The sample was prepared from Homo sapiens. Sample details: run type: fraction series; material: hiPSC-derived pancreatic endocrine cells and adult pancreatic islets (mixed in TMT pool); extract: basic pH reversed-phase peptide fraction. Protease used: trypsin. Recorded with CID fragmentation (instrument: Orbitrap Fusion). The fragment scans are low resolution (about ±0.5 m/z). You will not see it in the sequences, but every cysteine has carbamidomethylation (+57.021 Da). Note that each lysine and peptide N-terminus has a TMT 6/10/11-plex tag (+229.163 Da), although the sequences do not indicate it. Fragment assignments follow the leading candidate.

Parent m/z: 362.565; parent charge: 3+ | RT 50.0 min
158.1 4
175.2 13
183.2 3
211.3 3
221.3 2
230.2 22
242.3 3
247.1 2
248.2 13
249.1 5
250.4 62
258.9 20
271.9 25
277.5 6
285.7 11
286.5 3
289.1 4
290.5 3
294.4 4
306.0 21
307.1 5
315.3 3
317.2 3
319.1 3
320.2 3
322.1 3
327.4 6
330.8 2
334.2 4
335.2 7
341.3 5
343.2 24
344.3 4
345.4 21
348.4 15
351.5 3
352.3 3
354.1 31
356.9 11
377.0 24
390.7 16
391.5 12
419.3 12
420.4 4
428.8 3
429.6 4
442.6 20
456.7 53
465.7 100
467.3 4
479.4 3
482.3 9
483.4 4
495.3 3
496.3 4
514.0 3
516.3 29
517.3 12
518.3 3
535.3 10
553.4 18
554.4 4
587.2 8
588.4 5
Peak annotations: {"175.2": "y1", "306.0": "y2", "419.3": "y3", "516.3": "y4", "258.9": "y4++", "587.2": "y5", "343.2": "b1", "250.4": "b2++", "390.7": "b5++", "456.7": "b6++", "482.3": "b2-NH3", "553.4": "b3-NH3", "315.3": "a1", "285.7": "b3++ or y5-NH3++", "356.9": "prec-H2O+++", "420.4": "y3 iso1", "483.4": "b2-NH3 iso1", "517.3": "y4 iso1", "554.4": "b3-NH3 iso1"}
Interpretation: IRAPIMR
Est. probability: 0.99
Modified residues: only the fixed ones | Molecular formula: C45[13C]4H89N14[15N]O10S | Calculated mass: 1084.6742 Da | Matched intensity: 45% | Bonds covered: 6 of 6